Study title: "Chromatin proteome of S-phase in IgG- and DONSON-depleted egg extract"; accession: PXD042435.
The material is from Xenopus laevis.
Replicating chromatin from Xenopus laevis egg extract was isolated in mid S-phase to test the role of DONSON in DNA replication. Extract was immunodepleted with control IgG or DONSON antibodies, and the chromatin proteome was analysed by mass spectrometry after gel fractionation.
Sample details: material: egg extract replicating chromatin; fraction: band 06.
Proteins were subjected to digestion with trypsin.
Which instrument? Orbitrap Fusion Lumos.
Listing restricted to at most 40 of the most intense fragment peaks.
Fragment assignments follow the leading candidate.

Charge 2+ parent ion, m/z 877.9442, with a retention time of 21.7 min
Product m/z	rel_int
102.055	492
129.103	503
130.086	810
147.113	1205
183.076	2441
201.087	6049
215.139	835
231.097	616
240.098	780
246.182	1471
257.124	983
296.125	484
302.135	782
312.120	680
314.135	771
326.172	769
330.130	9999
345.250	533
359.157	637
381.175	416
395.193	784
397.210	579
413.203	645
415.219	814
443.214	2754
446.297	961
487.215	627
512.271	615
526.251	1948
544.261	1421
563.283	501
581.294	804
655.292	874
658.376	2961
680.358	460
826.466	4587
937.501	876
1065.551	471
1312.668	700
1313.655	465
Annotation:
| m/z | ion |
|---|---|
| 147.113 | y(1) |
| 246.182 | y(2) |
| 345.250 | y(3) |
| 446.297 | y(4) |
| 658.376 | y(6) |
| 826.466 | y(8) |
| 1312.668 | y(12) |
| 201.087 | b(2) |
| 330.130 | b(3) |
| 443.214 | b(4) |
| 544.261 | b(5) |
| 129.103 | y(1)-H2O |
| 130.086 | y(1)-NH3 |
| 937.501 | y(9)-NH3 |
| 1065.551 | y(10)-NH3 |
| 183.076 | b(2)-H2O |
| 312.120 | b(3)-H2O |
| 526.251 | b(5)-H2O |
| 655.292 | b(6)-H2O |
| 102.055 | a(1) |
| 302.135 | a(3) |
| 415.219 | a(4) |
| 215.139 | internal IT |
| 231.097 | internal TE |
| 257.124 | internal QQ |
| 296.125 | internal PDT-H2O |
| 314.135 | internal PDT |
| 359.157 | internal TEQ |
| 381.175 | internal PAPD |
| 413.203 | internal PDTV |
| 487.215 | internal TEQQ |
| 512.271 | internal PDTVV |
| 581.294 | internal PAPDTV |
Best match: (ac)-SAEITEQQPAPDTVVK
Confidence: 0.99
Chemical formula: C75H123N19O29
Theoretical neutral mass: 1753.8734 Da
Precursor error: +0.2 ppm
Explained intensity: 92%
Bonds covered: 10 of 15
Protein's organism: Xenopus laevis
Neutral mass: 1753.874 Da
Order taken from the database: S1-A2, E6-Q8, P9-A10, P11-D12